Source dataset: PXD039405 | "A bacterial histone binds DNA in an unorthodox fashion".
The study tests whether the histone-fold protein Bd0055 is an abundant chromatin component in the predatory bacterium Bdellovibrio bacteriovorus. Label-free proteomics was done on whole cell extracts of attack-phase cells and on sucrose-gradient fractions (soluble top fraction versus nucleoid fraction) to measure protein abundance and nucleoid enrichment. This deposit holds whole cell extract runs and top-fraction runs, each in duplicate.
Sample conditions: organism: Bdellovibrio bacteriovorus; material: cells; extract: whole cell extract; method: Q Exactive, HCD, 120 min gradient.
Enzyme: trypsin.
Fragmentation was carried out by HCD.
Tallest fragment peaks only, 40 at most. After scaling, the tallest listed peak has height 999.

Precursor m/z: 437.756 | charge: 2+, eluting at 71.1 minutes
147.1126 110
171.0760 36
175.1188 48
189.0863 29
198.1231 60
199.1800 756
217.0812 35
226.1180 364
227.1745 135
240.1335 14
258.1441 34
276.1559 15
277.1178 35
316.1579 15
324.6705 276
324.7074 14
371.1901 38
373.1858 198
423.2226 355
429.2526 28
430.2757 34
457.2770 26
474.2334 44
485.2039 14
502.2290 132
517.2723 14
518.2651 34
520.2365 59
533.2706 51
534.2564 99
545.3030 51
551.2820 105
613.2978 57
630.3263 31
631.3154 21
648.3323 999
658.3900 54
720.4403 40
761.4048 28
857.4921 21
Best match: IIPQFEK
Chance of being right: 99%
Close rivals: none found
Modified residues: none
Formula: C42H67N9O11
Monoisotopic mass: 873.4960 Da
Cleavages seen: 5 of 6
Source protein: Peptidase M16 (B9G79_13245, A0A1Z3NAK2)
Taxon: Bdellovibrio bacteriovorus
Identified fragments: 147.11 y1, 198.12 int. PQ-CO, 199.18 a2, 226.12 int. PQ, 227.17 b2, 258.14 y2-H2O, 276.16 y2, 277.12 int. FE, 316.16 y5-NH3++, 324.67 y5++, 373.19 int. PQF, 423.22 y3, 502.23 int. PQFE, 533.27 y4-H2O, 534.26 y4-NH3, 551.28 y4, 630.33 y5-H2O, 648.33 y5